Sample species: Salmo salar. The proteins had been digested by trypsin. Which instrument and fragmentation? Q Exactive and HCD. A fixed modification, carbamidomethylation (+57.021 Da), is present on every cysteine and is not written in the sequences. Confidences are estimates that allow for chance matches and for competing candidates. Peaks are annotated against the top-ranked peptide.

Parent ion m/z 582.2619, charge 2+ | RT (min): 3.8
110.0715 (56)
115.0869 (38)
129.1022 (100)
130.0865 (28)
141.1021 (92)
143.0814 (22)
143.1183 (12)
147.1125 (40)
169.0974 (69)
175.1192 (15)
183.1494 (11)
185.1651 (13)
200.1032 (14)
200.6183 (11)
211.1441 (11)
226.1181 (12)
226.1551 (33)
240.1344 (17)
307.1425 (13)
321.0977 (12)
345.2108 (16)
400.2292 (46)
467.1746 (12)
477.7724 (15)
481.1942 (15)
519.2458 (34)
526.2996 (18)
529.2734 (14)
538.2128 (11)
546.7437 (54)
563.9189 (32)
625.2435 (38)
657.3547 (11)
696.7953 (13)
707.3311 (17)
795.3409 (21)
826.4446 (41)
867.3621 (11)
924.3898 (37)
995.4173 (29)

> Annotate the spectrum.
- y1-H2O, 129.1022
- y1-NH3, 130.0865
- a2, 141.1021
- y1, 147.1125
- b2, 169.0974
- internal PAG, 226.1181
- b3, 240.1344
- y10²⁺, 546.7437
- y6, 707.3311
- y7, 867.3621
- y8, 924.3898
- y9, 995.4173

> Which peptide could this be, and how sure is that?
#1 APAGCAEQTMK	99%

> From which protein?
Complement C4 (LOC106573398, A0ABM3EVL7), residues 995 to 1005.